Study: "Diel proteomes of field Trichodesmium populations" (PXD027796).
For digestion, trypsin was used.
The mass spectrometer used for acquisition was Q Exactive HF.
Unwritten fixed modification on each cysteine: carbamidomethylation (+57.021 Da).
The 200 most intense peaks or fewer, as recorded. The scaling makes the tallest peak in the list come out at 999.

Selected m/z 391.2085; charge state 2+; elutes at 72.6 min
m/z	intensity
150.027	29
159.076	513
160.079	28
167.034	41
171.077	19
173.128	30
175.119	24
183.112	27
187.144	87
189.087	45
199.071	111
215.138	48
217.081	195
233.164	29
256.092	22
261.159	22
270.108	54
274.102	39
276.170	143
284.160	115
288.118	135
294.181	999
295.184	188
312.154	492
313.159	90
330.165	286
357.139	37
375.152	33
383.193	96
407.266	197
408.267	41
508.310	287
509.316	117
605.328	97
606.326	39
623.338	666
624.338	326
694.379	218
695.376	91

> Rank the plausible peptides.
TGDTIFK (high, 95%)

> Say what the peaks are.
y2 at 294.181, y5 at 623.338, b2 at 159.076, DTI-H2O internal at 312.154, y5 isotope at 624.338, y4 at 508.310, DTI internal at 330.165, y3 at 407.266, DT internal at 217.081, y2 isotope at 295.184, y2-H2O at 276.170, y4 isotope at 509.316, DT-H2O internal at 199.071, y5-H2O at 605.328, DTI-H2O internal isotope at 313.159, TI-CO internal at 187.144, TI internal at 215.138, DT-CO internal at 189.087, y3 isotope at 408.267, y5-H2O isotope at 606.326, b3 at 274.102, b4-H2O at 357.139, b4 at 375.152, IF-CO internal at 233.164, b2 isotope at 160.079, IF internal at 261.159, b3-H2O at 256.092

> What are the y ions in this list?
y2, y3, y4 and y5.

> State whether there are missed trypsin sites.
No missed cleavages.

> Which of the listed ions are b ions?
b2, b3 and b4.

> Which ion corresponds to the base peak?
At m/z 294.181: y2, corresponding to the last 2 residues (FK), charge 1+.